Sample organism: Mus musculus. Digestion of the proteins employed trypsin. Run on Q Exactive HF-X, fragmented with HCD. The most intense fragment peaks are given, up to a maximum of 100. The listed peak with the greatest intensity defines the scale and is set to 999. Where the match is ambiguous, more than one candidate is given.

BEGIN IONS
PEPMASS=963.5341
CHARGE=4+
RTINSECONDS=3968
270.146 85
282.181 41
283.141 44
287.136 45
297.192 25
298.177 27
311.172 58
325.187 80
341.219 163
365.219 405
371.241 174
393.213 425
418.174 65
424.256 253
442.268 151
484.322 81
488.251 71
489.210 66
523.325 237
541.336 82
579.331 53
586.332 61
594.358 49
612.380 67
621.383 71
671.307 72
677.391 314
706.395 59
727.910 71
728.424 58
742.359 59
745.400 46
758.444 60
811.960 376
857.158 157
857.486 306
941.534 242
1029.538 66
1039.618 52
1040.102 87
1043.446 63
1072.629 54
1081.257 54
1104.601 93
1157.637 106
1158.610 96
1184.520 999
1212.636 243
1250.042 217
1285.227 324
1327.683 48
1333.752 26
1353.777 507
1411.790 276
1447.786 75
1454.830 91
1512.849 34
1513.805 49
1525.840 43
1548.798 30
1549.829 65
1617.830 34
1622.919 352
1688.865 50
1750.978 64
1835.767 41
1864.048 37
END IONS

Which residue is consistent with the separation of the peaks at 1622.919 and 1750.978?
The difference is 128.059, which corresponds to glutamine (Q), residue mass 128.059.

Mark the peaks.
mz,ion
1353.78,y12+
811.96,y15++
1622.92,y15+
1285.23,y24++
677.39,y12++
857.49,y24+++ 13C
1411.79,y27++
424.26,b4-H2O+
941.53,y27+++
523.33,b5-H2O+
371.24,y3+
341.22,b3+
857.16,y24+++
442.27,b4+
1157.64,y10+
1454.83,y13+
270.15,internal-PAT
541.34,b5+
484.32,y4+
325.19,internal-APGV
727.91,y13++
621.38,y5+
612.38,b6+
1029.54,b10+
418.17,internal-ASQM
1750.98,y16+
758.44,y6+
311.17,internal-GVPG
579.33,y10++
594.36,b6-H2O+
287.14,internal-ASQ
1525.84,y14+
1864.05,y17+
1512.85,y29++
298.18,internal-TPV

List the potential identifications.
VIQTVASQMAPGVPGHTVTILQPATPVTIGQHHLPVR
Match confidence: confident
Other candidates: nothing close

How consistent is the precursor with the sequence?
The calculated m/z comes out at 963.5333, for an error of +0.9 ppm.